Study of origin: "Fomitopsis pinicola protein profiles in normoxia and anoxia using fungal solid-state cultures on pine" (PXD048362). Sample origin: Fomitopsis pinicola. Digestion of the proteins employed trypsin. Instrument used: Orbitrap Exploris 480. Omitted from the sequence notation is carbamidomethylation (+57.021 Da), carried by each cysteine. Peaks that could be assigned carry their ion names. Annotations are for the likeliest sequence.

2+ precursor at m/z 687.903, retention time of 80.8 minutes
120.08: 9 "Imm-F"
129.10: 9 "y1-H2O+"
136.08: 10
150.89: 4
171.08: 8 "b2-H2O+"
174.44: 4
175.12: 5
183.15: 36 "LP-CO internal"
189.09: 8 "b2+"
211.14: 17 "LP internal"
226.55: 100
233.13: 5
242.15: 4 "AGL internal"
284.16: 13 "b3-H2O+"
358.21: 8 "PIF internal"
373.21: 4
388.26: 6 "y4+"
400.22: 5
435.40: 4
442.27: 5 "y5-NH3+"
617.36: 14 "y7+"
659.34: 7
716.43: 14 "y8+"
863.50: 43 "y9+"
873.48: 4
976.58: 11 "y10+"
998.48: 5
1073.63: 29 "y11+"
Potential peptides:
1. STLPIFVSAAGLAK | 99%
Modified residues: none; Matched intensity: 60%; Cleavages seen: 7 of 13; Neutral mass: 1373.791 Da